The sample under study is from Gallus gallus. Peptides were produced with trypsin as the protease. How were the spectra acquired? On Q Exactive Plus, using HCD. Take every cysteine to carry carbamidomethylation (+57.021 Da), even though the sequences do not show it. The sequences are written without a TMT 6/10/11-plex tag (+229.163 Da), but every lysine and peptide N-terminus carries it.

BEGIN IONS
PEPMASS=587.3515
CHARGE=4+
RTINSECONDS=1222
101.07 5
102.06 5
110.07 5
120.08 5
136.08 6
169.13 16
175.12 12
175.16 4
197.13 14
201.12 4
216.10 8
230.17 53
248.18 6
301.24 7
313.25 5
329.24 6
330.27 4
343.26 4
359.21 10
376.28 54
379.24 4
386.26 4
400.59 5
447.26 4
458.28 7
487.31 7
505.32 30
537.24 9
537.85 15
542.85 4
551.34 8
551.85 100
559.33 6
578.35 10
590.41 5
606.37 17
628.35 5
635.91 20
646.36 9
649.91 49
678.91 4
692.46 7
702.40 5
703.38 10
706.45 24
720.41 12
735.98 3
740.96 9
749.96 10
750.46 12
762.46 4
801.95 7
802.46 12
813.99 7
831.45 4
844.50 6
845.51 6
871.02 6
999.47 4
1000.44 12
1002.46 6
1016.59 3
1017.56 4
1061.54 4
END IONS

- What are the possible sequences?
  EVTSVKPVLSQNTEK
Posterior probability: 0.99
Alternatives: none found

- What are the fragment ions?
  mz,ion
101.07,Q immonium
102.06,E immonium
169.13,internal-PV-CO
197.13,internal-PV
201.12,internal-VT
216.10,internal-SQ
230.17,cleaved tag
359.21,b1
376.28,y1
458.28,b2
487.31,y2-H2O
505.32,y2
542.85,b6-H2O^2
551.85,b6^2
559.33,b3
606.37,y3
628.35,b4-H2O
646.36,b4
649.91,b8^2
702.40,y4-H2O
703.38,y4-NH3
706.45,b9^2
720.41,y4
740.96,b10-H2O^2
749.96,b10^2
750.46,b10^2 iso1
813.99,b11^2
831.45,y5-NH3
871.02,b12^2

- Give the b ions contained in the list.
  b1, b2, b3, b4, b6, b8, b9, b10, b11 and b12.

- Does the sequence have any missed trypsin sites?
  None.

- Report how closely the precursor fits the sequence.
  Against the calculated m/z of 587.3516, the error is -0.2 ppm.